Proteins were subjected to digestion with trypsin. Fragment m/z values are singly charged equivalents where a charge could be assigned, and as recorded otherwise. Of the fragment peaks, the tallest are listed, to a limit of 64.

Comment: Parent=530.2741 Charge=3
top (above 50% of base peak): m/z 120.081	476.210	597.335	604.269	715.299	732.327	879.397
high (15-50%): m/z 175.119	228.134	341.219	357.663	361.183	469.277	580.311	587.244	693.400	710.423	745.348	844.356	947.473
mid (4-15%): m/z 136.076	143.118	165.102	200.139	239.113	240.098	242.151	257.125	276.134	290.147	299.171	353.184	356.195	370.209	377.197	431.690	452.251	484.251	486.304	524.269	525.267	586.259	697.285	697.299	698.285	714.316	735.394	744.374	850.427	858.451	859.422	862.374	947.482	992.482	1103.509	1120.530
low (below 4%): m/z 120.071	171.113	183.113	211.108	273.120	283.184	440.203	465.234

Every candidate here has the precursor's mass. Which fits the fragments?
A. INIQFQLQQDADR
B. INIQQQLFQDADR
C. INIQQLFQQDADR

Best fit: C

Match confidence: confident, 99%
Ion assignments: 175.119: y1 | 290.147: y2 | 361.183: y3 | 476.210: y4 | 604.269: y5 | 732.327: y6 | 879.397: y7 | 440.203: y7²⁺ | 992.482: y8 | 1120.530: y9 | 228.134: b2 | 341.219: b3 | 469.277: b4 | 597.335: b5 | 710.423: b6 | 273.120: y2-NH3 | 586.259: y5-H2O | 587.244: y5-NH3 | 714.316: y6-H2O | 715.299: y6-NH3 | 357.663: y6-H2O²⁺ | 862.374: y7-NH3 | 431.690: y7-NH3²⁺ | 1103.509: y9-NH3 | 211.108: b2-NH3 | 452.251: b4-NH3 | 580.311: b5-NH3 | 693.400: b6-NH3 | 200.139: a2 | 524.269: precursor-H2O³⁺ | 242.151: int IQ | 257.125: int QQ | 276.134: int FQ | 356.195: int NIQ | 370.209: int IQQ | 484.251: int NIQQ | 120.081: imm(F)